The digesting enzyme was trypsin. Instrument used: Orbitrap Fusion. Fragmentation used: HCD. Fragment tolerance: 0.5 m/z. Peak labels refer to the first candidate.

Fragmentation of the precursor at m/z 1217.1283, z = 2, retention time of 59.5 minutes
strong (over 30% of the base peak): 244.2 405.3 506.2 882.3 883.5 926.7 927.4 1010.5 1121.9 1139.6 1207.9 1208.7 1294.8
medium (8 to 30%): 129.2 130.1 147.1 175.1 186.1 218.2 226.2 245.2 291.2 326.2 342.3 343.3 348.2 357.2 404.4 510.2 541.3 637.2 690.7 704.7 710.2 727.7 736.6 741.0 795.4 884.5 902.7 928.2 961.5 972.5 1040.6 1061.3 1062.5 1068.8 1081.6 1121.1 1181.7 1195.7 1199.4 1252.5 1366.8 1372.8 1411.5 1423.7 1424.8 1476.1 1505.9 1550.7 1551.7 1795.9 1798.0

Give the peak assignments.
129.2 [y1-H2O] | 147.1 [y1] | 291.2 [y3] | 326.2 [b2-NH3] | 348.2 [y4] | 405.3 [y5] | 506.2 [y6] | 541.3 [b4] | 637.2 [y7] | 795.4 [y9] | 882.3 [y10] | 1010.5 [y11] | 1040.6 [a9] | 1068.8 [b9] | 1139.6 [y12] | 1181.7 [b10] | 1207.9 [precursor-H2O(2+)] | 1252.5 [y13] | 1294.8 [b11] | 1423.7 [b12] | 1424.8 [b12 13C] | 1550.7 [y16] | 1551.7 [y16 13C]

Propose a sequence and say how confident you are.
{"WRVVTLQGQIIEQSGTMTGGGSK": "99%"}

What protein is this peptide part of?
Structural maintenance of chromosomes protein 4 (SMC4, Q9NTJ3), residues 735 to 757.

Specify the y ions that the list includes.
y1, y3, y4, y5, y6, y7, y9, y10, y11, y12, y13 and y16.

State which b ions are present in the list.
b4, b9, b10, b11 and b12.